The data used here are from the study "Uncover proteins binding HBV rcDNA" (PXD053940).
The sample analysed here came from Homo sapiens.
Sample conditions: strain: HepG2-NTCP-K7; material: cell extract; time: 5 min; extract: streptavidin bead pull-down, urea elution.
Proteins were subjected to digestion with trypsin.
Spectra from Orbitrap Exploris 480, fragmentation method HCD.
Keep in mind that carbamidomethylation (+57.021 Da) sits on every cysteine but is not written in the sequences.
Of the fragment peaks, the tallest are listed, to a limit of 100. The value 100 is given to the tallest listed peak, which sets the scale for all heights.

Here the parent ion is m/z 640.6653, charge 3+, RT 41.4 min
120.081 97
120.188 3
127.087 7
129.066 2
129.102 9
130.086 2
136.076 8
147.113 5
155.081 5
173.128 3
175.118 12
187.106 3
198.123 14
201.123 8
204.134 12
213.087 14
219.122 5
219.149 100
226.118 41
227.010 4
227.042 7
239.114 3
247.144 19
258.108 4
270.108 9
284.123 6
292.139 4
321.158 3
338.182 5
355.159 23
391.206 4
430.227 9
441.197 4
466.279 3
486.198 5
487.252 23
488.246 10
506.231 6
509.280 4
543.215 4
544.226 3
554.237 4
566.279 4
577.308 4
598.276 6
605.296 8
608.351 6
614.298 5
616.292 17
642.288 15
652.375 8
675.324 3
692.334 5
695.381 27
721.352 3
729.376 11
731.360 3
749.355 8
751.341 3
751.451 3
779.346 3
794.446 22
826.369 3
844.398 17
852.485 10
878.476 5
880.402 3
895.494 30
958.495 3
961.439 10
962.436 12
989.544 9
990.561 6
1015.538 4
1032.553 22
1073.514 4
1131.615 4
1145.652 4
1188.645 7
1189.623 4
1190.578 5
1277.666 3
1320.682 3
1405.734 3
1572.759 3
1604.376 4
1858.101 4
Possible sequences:
  FVPQEMGVHTVSVK[Carbamyl]YR (90%)
Theoretical neutral mass: 1918.9724 Da | Precursor mass error: +0.9 ppm | Protein match: Filamin-B (FLNB, O75369) | Position in protein: 2157-2172 | Organism: Homo sapiens | Neutral mass: 1918.974 Da | Order taken from the database: F1-V2, P3-M6
Ion assignments: immonium F 120.081; immonium Y 136.076; internal-TV-CO 173.128; y1 175.118; internal-VS 187.106; internal-PQ-CO 198.123; internal-TV 201.123; a2 219.149; internal-PQ 226.118; internal-HT 239.114; b2 247.144; internal-QE 258.108; y2-NH3 321.158; y2 338.182; internal-PQE 355.159; internal-PQEM 486.198; y3 509.280; y4 608.351; internal-PQEMGV 642.288; y5 695.381; y6 794.446; y7-NH3 878.476; y7 895.494; y8-NH3 1015.538; y8 1032.553; y9 1131.615; y10 1188.645